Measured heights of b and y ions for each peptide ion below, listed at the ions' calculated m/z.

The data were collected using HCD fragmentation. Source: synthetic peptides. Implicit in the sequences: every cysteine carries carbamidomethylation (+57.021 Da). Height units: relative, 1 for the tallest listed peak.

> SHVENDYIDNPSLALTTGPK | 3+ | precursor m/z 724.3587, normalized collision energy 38
402.235   1.00 y4
301.187   0.90 y3
244.166   0.54 y2
225.098   0.53 b2
682.279   0.46 b6
324.167   0.36 b3
687.404   0.27 y7
845.342   0.27 b7
503.282   0.21 y5
984.572   0.21 y10
800.488   0.18 y8
616.366   0.17 y6
453.209   0.16 b4
887.520   0.15 y9
147.113   0.13 y1
567.252   0.08 b5
1073.453   0.06 b9
492.790   0.05 y10++
958.427   0.04 b8
1187.496   0.03 b10
423.175   0.03 b7++
284.130   0.02 b5++

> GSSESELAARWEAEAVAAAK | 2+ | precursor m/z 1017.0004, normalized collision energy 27
787.858   1.00 b15++
360.224   0.90 y4
289.187   0.74 y3
218.150   0.64 y2
752.339   0.62 b14++
837.392   0.62 b16++
1673.777   0.56 b16
872.910   0.44 b17++
1815.851   0.39 b18
1744.814   0.38 b17
1503.671   0.37 b14
147.113   0.37 y1
530.330   0.33 y6
836.936   0.27 y16++
730.409   0.26 y8
1303.591   0.26 b12
908.429   0.26 b18++
1574.708   0.24 b15
687.818   0.23 b13++
1886.888   0.22 b19
459.293   0.20 y5
728.899   0.17 y14++
988.469   0.17 b10
943.948   0.16 b19++
1045.531   0.14 y10
1374.628   0.14 b13
832.368   0.13 b9
1343.707   0.12 y13
944.974   0.11 y18++
761.331   0.10 b8
1272.670   0.08 y12
901.458   0.07 y17++
659.372   0.07 y7
1456.791   0.07 y14
1201.632   0.07 y11

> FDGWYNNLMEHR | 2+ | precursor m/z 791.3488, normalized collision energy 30
1076.494   1.00 y8
913.431   0.83 y7
312.178   0.43 y2
572.261   0.38 y4
660.301   0.33 y10++
799.388   0.32 y6
320.124   0.32 b3
441.220   0.26 y3
175.119   0.25 y1
685.345   0.23 y5
263.103   0.20 b2
538.751   0.16 y8++
1319.595   0.14 y10
717.815   0.12 y11++
506.203   0.11 b4
631.790   0.08 y9++
669.267   0.07 b5
1262.573   0.04 y9
1434.622   0.02 y11
457.219   0.02 y7++
1010.437   0.02 b8
1407.579   0.02 b11

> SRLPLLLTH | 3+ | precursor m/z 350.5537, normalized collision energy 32
357.224   1.00 b3
156.077   0.70 y1
257.124   0.39 y2
567.361   0.34 b5
244.140   0.29 b2
370.208   0.17 y3
483.293   0.12 y4
454.277   0.04 b4
227.642   0.04 b4++
680.445   0.02 b6
242.150   0.01 y4++
596.377   0.01 y5
284.184   0.01 b5++
179.116   0.01 b3++
185.608   0.01 y3++

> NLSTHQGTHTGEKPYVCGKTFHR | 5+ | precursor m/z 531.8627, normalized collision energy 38
560.294   1.00 y4
905.441   0.96 y7
175.119   0.90 y1
632.816   0.87 y10++
745.410   0.79 y6
453.224   0.56 y7++
459.246   0.48 y3
584.288   0.37 b16+++
584.290   0.37 y9++
1264.625   0.37 y10
312.178   0.34 y2
1004.509   0.33 y8
228.134   0.27 b2
840.420   0.26 y14++
696.337   0.25 b13++
422.213   0.22 y10+++
789.896   0.21 y13++
696.864   0.21 y11++
502.758   0.19 y8++
560.616   0.15 y14+++
553.273   0.14 b5
315.166   0.13 b3
701.678   0.13 y18+++
606.302   0.12 y15+++
1167.573   0.12 y9
416.214   0.12 b4
373.209   0.10 y6++
280.651   0.10 y4++
839.401   0.09 b8
230.127   0.06 y3++
156.593   0.05 y2++

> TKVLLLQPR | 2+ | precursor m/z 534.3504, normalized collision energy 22
838.551   1.00 y7
739.482   0.63 y6
230.150   0.59 b2
513.314   0.35 y4
626.398   0.31 y5
329.218   0.28 b3
555.386   0.18 b5
400.230   0.16 y3
442.302   0.15 b4
272.172   0.14 y2
796.529   0.12 b7
668.471   0.10 b6
483.827   0.07 y8++